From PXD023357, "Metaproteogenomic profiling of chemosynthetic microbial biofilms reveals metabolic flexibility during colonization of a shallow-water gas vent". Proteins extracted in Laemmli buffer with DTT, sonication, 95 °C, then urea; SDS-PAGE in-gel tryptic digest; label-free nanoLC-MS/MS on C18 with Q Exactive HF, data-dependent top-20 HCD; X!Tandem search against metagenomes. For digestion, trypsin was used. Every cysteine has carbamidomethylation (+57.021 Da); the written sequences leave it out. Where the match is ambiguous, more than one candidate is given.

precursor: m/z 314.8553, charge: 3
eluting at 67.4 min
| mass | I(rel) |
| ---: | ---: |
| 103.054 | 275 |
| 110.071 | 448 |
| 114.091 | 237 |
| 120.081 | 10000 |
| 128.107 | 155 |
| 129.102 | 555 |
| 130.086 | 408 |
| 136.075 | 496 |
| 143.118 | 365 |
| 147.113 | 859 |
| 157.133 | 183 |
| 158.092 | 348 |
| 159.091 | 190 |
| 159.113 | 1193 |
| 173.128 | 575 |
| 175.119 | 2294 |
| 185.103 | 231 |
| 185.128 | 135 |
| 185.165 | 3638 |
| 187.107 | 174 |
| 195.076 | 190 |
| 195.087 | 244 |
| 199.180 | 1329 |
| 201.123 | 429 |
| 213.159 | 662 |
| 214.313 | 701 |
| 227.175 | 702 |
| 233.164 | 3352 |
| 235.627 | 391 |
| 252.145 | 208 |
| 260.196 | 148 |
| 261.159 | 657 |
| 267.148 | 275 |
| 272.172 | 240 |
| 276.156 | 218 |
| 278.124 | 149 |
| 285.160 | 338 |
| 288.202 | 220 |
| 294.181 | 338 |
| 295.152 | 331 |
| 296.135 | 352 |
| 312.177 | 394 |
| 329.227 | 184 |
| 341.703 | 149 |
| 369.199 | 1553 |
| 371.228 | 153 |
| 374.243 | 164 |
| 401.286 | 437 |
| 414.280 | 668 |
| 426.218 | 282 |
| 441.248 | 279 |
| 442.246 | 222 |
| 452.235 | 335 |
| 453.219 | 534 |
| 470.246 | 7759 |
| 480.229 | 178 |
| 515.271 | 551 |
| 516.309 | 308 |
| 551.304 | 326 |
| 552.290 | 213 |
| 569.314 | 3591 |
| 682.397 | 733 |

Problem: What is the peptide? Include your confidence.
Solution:
1. FILVTGHR [near certain]

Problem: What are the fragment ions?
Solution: y1 = 175.119 | y2 = 312.177 | y3 = 369.199 | y3++ = 185.103 | y4 = 470.246 | y4++ = 235.627 | y5 = 569.314 | y5++ = 285.160 | y6 = 682.397 | y6++ = 341.703 | b2 = 261.159 | b3 = 374.243 | y1-NH3 = 158.092 | y2-NH3 = 295.152 | y4-H2O = 452.235 | y4-NH3 = 453.219 | y5-H2O = 551.304 | y5-NH3 = 552.290 | y5-H2O++ = 276.156 | a2 = 233.164 | int(VT-CO) = 173.128 | int(LV-CO) = 185.165 | int(GH) = 195.087 | int(IL-CO) = 199.180 | int(VT) = 201.123 | int(LV) = 213.159 | int(IL) = 227.175 | int(TGH-H2O) = 278.124 | int(TGH) = 296.135 | int(LVTG) = 371.228 | Imm-H = 110.071 | Imm-F = 120.081

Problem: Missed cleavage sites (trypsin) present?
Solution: There are none.